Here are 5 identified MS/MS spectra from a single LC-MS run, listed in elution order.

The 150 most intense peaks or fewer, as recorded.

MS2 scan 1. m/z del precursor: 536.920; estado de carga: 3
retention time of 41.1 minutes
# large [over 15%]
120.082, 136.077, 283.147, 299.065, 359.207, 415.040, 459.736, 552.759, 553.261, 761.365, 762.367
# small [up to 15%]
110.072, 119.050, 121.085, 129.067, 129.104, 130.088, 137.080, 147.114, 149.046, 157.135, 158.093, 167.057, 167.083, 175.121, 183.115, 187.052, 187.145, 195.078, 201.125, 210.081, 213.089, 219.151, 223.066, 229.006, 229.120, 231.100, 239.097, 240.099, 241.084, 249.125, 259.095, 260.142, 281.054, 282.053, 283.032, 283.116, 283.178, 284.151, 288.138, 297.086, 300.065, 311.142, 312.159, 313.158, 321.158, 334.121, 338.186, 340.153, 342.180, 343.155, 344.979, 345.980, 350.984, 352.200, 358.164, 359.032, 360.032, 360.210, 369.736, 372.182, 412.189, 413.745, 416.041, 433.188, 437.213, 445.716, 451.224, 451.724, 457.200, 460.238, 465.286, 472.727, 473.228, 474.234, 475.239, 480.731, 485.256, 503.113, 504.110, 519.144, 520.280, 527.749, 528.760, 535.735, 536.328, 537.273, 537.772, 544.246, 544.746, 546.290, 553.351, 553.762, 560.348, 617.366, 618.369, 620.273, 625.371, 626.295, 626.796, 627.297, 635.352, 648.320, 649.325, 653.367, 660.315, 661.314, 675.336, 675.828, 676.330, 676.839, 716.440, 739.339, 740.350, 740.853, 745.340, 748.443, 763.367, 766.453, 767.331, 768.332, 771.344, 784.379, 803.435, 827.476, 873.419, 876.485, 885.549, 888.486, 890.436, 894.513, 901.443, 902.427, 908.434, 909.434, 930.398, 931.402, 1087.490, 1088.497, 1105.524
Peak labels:
175.121,y1+
338.186,y2+
485.256,y3+
648.320,y4+
459.736,y6++
259.095,b2+
358.164,b3+
158.093,y1-NH3+
321.158,y2-NH3+
745.340,y5-NH3+
901.443,y6-NH3+
451.224,y6-NH3++
241.084,b2-H2O+
340.153,b3-H2O+
472.727,b7-NH3++
231.100,a2+
120.082,F immonium
136.077,Y immonium
121.085,F immonium isotope
137.080,Y immonium isotope
451.724,y6-NH3++ isotope
460.238,y6++ isotope
473.228,b7-NH3++ isotope
649.325,y4+ isotope
Ranking:
- EEVFWRNYFYR (prob. 90%)
Bonds covered: 7 of 10 | Protein's organism: Homo sapiens | Precursor neutral mass: 1607.738 Da

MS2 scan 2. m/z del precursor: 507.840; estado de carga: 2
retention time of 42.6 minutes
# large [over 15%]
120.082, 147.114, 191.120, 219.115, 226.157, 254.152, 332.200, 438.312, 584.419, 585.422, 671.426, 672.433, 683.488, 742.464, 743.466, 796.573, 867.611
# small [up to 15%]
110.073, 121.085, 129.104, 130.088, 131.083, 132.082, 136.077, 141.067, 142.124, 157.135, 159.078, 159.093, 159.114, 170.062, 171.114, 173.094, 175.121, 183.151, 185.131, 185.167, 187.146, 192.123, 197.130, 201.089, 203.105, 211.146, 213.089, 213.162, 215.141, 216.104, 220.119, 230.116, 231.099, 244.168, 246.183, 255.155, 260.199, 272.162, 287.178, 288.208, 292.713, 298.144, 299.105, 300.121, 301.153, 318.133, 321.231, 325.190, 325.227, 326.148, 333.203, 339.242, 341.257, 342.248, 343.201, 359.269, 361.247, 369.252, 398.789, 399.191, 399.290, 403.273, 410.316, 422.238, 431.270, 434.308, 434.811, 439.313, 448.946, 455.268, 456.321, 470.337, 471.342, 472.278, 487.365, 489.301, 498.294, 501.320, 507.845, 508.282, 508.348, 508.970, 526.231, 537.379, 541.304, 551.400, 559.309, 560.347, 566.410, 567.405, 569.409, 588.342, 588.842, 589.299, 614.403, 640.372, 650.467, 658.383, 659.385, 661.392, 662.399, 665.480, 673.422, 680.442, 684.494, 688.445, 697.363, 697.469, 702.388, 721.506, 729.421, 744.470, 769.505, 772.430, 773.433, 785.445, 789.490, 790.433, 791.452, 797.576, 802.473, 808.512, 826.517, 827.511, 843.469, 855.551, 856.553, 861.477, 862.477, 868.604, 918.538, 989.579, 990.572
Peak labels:
147.114,y1+
246.183,y2+
359.269,y3+
487.365,y4+
584.419,y5+
292.713,y5++
683.488,y6+
342.248,y6++
796.573,y7+
398.789,y7++
867.611,y8+
434.308,y8++
219.115,b2+
332.200,b3+
431.270,b4+
769.505,b7+
129.104,y1-H2O+
130.088,y1-NH3+
341.257,y3-H2O+
470.337,y4-NH3+
191.120,a2+
403.273,a4+
507.845,precursor++
157.135,internal AL-CO
185.131,internal AL
185.167,internal LV-CO
197.130,internal VP
213.162,internal LV
226.157,internal PK
325.227,internal VPK
339.242,internal PKL
438.312,internal LVPK
120.082,F immonium
121.085,F immonium isotope
192.123,a2+ isotope
220.119,b2+ isotope
333.203,b3+ isotope
399.290,y7++ isotope
434.811,y8++ isotope
439.313,internal LVPK isotope
471.342,y4-NH3+ isotope
508.348,precursor++ isotope
585.422,y5+ isotope
684.494,y6+ isotope
797.576,y7+ isotope
Ranking:
- FALVPKLVK (prob. 99%)
Bonds covered: 8 of 8 | Protein's organism: Homo sapiens | Precursor neutral mass: 1013.665 Da

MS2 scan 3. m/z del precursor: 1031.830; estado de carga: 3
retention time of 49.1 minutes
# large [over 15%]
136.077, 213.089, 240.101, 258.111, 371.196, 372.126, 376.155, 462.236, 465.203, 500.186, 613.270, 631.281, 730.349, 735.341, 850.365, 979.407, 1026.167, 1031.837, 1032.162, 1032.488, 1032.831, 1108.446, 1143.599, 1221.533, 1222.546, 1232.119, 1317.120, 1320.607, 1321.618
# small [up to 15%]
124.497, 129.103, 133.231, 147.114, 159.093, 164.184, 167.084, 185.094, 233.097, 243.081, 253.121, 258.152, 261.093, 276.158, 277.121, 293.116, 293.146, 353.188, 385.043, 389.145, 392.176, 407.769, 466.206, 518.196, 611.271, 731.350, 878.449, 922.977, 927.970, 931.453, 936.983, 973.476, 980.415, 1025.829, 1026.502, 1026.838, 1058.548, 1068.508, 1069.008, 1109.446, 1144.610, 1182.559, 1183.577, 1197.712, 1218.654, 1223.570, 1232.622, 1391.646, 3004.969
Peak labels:
147.114,y1+
276.158,y2+
462.236,y3+
735.341,y6+
850.365,y7+
979.407,y8+
1108.446,y9+
1221.533,y10+
611.271,y10++
1320.607,y11+
1391.646,y12+
1068.508,y18++
1182.559,y20++
261.093,b2+
518.196,b4+
631.281,b5+
730.349,b6+
936.983,b16++
129.103,y1-H2O+
243.081,b2-H2O+
372.126,b3-H2O+
500.186,b4-H2O+
613.270,b5-H2O+
927.970,b16-H2O++
233.097,a2+
1025.829,precursor-H2O+++
240.101,internal EQ-H2O
258.111,internal EQ
353.188,internal EQL-H2O
371.196,internal EQL
159.093,W immonium
731.350,b6+ isotope
980.415,y8+ isotope
1026.167,precursor-H2O+++ isotope
1026.502,precursor-H2O+++ 2nd isotope
1026.838,precursor-H2O+++ 3rd isotope
1069.008,y18++ isotope
1109.446,y9+ isotope
1222.546,y10+ isotope
1321.618,y11+ isotope
Ranking:
- EMEQLVLDKKQ(deam)EETAVLEEDSADWEK (prob. 99%)
Bonds covered: 15 of 25 | Protein's organism: Homo sapiens | Precursor neutral mass: 3092.468 Da

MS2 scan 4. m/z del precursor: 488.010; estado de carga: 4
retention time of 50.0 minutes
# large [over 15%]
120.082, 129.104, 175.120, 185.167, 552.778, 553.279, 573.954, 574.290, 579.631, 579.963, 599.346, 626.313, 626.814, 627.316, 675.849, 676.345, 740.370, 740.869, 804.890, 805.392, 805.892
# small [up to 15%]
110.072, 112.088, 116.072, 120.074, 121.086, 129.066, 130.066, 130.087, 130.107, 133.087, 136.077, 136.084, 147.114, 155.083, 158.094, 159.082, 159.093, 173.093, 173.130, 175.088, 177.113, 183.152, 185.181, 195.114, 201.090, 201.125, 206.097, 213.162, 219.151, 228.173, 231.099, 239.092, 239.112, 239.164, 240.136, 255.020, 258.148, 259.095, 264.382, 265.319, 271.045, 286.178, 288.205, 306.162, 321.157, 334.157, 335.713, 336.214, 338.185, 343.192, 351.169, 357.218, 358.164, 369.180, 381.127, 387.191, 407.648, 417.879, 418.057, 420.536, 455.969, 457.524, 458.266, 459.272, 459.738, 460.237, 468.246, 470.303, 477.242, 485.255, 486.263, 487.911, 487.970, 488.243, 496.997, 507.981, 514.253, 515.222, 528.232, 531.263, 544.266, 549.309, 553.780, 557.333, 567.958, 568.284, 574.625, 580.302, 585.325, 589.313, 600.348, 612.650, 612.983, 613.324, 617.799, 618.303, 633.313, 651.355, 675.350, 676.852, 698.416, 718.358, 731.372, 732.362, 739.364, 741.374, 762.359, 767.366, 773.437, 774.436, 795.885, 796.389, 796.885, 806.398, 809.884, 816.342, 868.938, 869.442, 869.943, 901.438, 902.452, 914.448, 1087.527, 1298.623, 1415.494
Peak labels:
175.120,y1+
338.185,y2+
485.255,y3+
762.359,y5+
459.738,y6++
552.778,y7++
626.313,y8++
417.879,y8+++
675.849,y9++
740.370,y10++
804.890,y11++
868.938,y12++
579.631,y12+++
612.650,y13+++
213.162,b2+
470.303,b4+
599.346,b5+
698.416,b6+
651.355,b10++
158.094,y1-NH3+
321.157,y2-NH3+
901.438,y6-NH3+
1087.527,y7-NH3+
544.266,y7-NH3++
617.799,y8-NH3++
731.372,y10-H2O++
795.885,y11-H2O++
185.167,a2+
228.173,internal VK
231.099,internal EE-CO
240.136,internal KE-H2O
258.148,internal KE
259.095,internal EE
306.162,internal FW-CO
334.157,internal FW
343.192,internal WR
357.218,internal VKE
358.164,internal EEV
369.180,internal KEE-H2O
387.191,internal KEE
486.263,internal VKEE
112.088,R-NH3 immonium
120.082,F immonium
136.077,Y immonium
159.093,W immonium
121.086,F immonium isotope
460.237,y6++ isotope
553.279,y7++ isotope
553.780,y7++ 2nd isotope
579.963,y12+++ isotope
580.302,y12+++ 2nd isotope
600.348,b5+ isotope
612.983,y13+++ isotope
618.303,y8-NH3++ isotope
626.814,y8++ isotope
627.316,y8++ 2nd isotope
676.345,y9++ isotope
676.852,y9++ 2nd isotope
740.869,y10++ isotope
741.374,y10++ 2nd isotope
796.389,y11-H2O++ isotope
796.885,y11-H2O++ 2nd isotope
805.392,y11++ isotope
805.892,y11++ 2nd isotope
806.398,y11++ 3rd isotope
869.442,y12++ isotope
869.943,y12++ 2nd isotope
Ranking:
- LVKEEVFWRNYFYR (prob. 99%)
Bonds covered: 13 of 13 | Protein's organism: Homo sapiens | Precursor neutral mass: 1948.011 Da

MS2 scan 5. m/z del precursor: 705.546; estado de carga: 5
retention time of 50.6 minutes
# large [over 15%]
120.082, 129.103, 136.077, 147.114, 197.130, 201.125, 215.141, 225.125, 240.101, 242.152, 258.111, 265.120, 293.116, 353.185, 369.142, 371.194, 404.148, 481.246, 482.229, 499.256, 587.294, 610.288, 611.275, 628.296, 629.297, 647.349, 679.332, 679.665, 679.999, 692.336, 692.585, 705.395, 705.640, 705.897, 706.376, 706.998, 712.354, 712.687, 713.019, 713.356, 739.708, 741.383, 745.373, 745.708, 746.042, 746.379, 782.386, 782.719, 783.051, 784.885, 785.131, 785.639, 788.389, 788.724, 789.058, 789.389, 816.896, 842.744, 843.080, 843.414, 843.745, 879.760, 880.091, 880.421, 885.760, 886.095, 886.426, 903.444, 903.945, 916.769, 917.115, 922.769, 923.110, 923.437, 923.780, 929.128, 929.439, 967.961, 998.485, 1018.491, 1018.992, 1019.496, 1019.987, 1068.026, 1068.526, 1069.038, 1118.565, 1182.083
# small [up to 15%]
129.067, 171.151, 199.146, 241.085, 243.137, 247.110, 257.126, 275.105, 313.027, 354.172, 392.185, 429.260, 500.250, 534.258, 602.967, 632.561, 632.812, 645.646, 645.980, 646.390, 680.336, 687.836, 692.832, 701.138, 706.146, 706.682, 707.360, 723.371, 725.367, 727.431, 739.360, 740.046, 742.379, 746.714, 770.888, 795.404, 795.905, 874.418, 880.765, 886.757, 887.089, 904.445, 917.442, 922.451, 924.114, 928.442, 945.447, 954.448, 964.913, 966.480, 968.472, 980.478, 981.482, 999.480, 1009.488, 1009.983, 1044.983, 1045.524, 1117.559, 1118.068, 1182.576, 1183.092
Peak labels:
147.114,y1+
646.390,y5+
795.404,y12++
903.444,y14++
967.961,y15++
645.646,y15+++
1018.491,y16++
679.332,y16+++
1068.026,y17++
712.354,y17+++
1117.559,y18++
745.373,y18+++
1182.083,y19++
788.389,y19+++
842.744,y20+++
885.760,y21+++
928.442,y22+++
243.137,b2+
371.194,b3+
499.256,b4+
628.296,b5+
741.383,b6+
998.485,b8+
129.103,y1-H2O+
1009.488,y16-H2O++
225.125,b2-H2O+
353.185,b3-H2O+
354.172,b3-NH3+
481.246,b4-H2O+
482.229,b4-NH3+
610.288,b5-H2O+
611.275,b5-NH3+
723.371,b6-H2O+
980.478,b8-H2O+
215.141,a2+
171.151,internal VV-CO
199.146,internal VV
201.125,internal VT
240.101,internal QE-H2O
242.152,internal LQ
257.126,internal QQ
258.111,internal QE
265.120,internal EY-CO
275.105,internal EY-H2O
293.116,internal EY
392.185,internal YEV
534.258,internal LQEY
136.077,Y immonium
629.297,b5+ isotope
645.980,y15+++ isotope
679.665,y16+++ isotope
679.999,y16+++ 2nd isotope
680.336,y16+++ 3rd isotope
712.687,y17+++ isotope
713.019,y17+++ 2nd isotope
713.356,y17+++ 3rd isotope
745.708,y18+++ isotope
746.042,y18+++ 2nd isotope
746.379,y18+++ 3rd isotope
788.724,y19+++ isotope
789.058,y19+++ 2nd isotope
789.389,y19+++ 3rd isotope
795.905,y12++ isotope
843.080,y20+++ isotope
843.414,y20+++ 2nd isotope
843.745,y20+++ 3rd isotope
886.095,y21+++ isotope
886.426,y21+++ 2nd isotope
886.757,y21+++ 3rd isotope
903.945,y14++ isotope
904.445,y14++ 2nd isotope
981.482,b8-H2O+ isotope
1009.983,y16-H2O++ isotope
1018.992,y16++ isotope
1019.496,y16++ 2nd isotope
1068.526,y17++ isotope
1118.068,y18++ isotope
1118.565,y18++ 2nd isotope
1182.576,y19++ isotope
Ranking:
- ELQQELQEYEVVTESEKRDENWDKEIEK (prob. 99%)
Bonds covered: 16 of 27 | Protein's organism: Homo sapiens | Precursor neutral mass: 3522.694 Da

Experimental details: The biological source of the sample is Homo sapiens. Digestion protease: trypsin. The experiment used HCD for fragmentation.